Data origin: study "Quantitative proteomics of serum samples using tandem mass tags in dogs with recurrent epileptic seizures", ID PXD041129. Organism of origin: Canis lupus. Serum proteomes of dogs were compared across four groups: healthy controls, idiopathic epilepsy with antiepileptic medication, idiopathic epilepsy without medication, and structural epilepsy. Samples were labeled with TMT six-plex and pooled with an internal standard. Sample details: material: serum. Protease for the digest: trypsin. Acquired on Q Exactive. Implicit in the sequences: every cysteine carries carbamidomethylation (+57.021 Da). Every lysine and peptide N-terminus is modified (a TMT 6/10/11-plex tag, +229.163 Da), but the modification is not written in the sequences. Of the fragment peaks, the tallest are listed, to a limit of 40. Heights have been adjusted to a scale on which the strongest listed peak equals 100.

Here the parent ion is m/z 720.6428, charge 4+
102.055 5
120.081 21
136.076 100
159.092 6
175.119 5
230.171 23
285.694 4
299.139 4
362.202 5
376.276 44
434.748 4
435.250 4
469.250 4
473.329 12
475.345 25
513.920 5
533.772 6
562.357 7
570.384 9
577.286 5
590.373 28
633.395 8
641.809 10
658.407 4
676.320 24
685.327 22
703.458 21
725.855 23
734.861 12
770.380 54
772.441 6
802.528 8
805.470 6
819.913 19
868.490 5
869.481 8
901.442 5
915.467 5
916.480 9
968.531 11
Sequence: VADAHVDESESVAVYYLVLDVK
Posterior probability: 99%
Chemical formula: C125[13C]8H209N27[15N]2O41; Monoisotopic mass: 2878.5370 Da; Precursor error: +1.8 ppm; Share of listed intensity explained: 75%; Cleavages seen: 15 of 21; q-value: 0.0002; Precursor neutral mass: 2878.542 Da; Stretches of unproven order: V1-H5, V6-D7, Y16-L17
Peak assignments: 102.055 [immonium E], 136.076 [immonium Y], 230.171 [tag ion], 362.202 [b5^2], 376.276 [y1], 469.250 [b7^2], 475.345 [y2], 533.772 [b8^2], 577.286 [b9^2], 590.373 [y3], 641.809 [b10^2], 676.320 [b11-18^2], 685.327 [b11^2], 703.458 [y4], 725.855 [b12-18^2], 734.861 [b12^2], 770.380 [b13^2], 802.528 [y5], 819.913 [b14^2], 901.442 [b15^2]